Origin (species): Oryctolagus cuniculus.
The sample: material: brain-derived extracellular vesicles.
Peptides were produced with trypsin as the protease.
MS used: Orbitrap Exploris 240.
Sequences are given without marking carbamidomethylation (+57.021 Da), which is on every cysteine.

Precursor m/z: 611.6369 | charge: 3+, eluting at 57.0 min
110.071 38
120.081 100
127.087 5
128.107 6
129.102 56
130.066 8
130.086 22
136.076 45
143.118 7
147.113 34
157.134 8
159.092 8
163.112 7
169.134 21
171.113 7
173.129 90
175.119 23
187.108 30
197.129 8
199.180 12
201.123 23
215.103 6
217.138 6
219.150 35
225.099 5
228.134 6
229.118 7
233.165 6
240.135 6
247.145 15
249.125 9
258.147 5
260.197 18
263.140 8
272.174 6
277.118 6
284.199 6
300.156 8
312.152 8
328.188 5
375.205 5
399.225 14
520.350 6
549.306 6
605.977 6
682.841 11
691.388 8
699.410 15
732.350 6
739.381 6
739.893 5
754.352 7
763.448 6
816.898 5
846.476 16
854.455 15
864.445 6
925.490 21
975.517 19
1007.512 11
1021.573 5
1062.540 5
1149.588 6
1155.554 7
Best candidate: SIYGEKFEDEN(+0.98)FLLK (40%)
Measured neutral mass: 1831.889 Da
Fragment matches: immonium F 120.08, y1-H2O 129.10, y1-NH3 130.09, immonium Y 136.08, y1 147.11, a2 173.13, b2 201.12, y2 260.20, y4 520.35, y13++ 816.90, y9 1155.55